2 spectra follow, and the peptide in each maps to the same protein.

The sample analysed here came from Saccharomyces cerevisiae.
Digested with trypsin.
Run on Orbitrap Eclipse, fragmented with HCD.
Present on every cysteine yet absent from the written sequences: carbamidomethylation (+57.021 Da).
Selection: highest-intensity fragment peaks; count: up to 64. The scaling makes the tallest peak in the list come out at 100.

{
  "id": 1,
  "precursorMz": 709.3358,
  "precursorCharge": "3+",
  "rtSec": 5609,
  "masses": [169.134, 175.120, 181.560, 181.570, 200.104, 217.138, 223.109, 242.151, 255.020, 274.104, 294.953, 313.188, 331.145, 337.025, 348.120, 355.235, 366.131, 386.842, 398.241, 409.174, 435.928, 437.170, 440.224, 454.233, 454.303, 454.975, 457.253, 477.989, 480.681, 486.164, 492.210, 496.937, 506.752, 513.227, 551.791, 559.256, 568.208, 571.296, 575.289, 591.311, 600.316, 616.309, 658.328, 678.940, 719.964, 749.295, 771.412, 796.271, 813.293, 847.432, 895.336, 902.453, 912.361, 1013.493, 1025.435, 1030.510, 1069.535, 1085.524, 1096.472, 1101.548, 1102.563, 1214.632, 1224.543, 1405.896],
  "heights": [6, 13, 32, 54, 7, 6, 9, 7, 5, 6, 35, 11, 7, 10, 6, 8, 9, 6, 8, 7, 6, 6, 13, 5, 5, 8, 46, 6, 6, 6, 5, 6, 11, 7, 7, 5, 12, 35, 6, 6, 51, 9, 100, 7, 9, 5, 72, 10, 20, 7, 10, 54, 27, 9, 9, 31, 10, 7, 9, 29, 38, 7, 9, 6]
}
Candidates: {"YSDAMMNVLAQMISNPNAR": 0.99}
Fragment matches: 658.328 -> y6, 771.412 -> y7, 902.453 -> y8, 457.253 -> y4, 571.296 -> y5, 1030.510 -> y9, 1101.548 -> y10, 912.361 -> b8, 813.293 -> b7, 440.224 -> y4-NH3, 175.120 -> y1, 568.208 -> b5, 506.752 -> y9-H2O++, 313.188 -> internal LAQ, 895.336 -> b8-NH3, 796.271 -> b7-NH3, 1224.543 -> b11, 366.131 -> b3, 1013.493 -> y9-NH3, 223.109 -> a2, 398.241 -> internal NVLA, 409.174 -> a4, 200.104 -> internal AQ, 1214.632 -> y11, 331.145 -> internal AQM, 274.104 -> internal SDA, 437.170 -> b4, 348.120 -> b3-H2O

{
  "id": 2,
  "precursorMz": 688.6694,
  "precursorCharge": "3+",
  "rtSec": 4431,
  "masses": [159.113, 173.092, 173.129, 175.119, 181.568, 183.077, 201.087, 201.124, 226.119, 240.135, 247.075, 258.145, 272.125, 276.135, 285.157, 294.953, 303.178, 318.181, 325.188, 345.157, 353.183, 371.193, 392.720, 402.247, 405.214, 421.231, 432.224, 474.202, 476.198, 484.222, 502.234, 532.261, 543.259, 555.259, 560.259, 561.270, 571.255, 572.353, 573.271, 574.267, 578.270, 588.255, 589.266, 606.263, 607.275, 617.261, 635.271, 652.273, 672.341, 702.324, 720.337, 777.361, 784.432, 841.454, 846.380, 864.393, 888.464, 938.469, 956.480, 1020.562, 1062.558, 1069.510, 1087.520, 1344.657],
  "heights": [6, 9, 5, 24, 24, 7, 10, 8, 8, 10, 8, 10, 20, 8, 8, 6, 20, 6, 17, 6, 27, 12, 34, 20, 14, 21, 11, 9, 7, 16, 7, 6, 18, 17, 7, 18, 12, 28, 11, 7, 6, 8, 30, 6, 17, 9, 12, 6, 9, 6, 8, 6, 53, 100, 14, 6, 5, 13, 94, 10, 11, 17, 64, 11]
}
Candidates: {"EAAVMAFGSIMDGPDK(+42.01)VQR": 0.99}
Fragment matches: 841.454 -> y7, 956.480 -> y8, 1087.520 -> y9, 784.432 -> y6, 392.720 -> y6++, 572.353 -> y4, 353.183 -> b4-H2O, 175.119 -> y1, 421.231 -> y7++, 303.178 -> y2, 272.125 -> b3, 402.247 -> y3, 555.259 -> b6-H2O, 1069.510 -> y9-H2O, 484.222 -> b5-H2O, 846.380 -> b9-H2O, 405.214 -> internal FGSI, 938.469 -> y8-H2O, 371.193 -> b4, 573.271 -> b6, 1344.657 -> y12, 201.087 -> b2, 240.135 -> internal GSI-H2O, 258.145 -> internal GSI, 173.092 -> a2, 720.337 -> b7, 201.124 -> internal SI, 276.135 -> internal AFG, 247.075 -> internal MD, 502.234 -> b5, 183.077 -> b2-H2O, 864.393 -> b9, 702.324 -> b7-H2O, 777.361 -> b8, 173.129 -> internal SI-CO

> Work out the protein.
Importin subunit beta-1 (KAP95, Q06142).

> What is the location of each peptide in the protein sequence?
EAAVMAFGSIMDGPDKVQR (387-405), YSDAMMNVLAQMISNPNAR (677-695).

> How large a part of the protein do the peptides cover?
The peptides include 38 of the 861 residues of the protein (4%).